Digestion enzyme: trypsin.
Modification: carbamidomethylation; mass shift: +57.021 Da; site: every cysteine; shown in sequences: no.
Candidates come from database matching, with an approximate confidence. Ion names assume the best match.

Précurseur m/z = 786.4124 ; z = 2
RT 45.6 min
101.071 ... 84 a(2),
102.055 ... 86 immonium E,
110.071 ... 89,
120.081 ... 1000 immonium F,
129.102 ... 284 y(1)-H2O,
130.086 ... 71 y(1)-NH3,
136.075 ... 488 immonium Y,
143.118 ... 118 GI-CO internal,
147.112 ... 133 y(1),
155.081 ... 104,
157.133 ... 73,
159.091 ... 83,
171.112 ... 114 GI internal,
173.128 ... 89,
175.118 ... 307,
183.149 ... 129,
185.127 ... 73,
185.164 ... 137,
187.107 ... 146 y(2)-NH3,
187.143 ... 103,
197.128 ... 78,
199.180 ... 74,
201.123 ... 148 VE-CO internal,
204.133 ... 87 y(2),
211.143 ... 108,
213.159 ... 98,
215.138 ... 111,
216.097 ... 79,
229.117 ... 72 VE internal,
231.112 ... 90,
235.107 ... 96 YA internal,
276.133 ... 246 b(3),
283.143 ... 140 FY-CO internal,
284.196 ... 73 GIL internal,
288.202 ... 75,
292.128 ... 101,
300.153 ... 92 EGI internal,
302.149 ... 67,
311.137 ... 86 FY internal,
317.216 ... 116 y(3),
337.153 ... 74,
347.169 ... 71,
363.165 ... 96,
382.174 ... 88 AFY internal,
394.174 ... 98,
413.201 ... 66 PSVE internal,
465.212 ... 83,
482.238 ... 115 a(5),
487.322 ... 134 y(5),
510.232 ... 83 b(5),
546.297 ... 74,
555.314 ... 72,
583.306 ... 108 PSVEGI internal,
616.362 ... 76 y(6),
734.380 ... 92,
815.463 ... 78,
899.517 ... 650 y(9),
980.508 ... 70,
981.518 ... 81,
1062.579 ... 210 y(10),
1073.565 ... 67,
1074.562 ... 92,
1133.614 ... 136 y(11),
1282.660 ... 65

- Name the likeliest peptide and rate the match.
  GAFYAYPSVEGILGK, probability 99%

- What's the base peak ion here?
  The peak at m/z 120.081 is the ion immonium F, which here means the immonium ion of phenylalanine.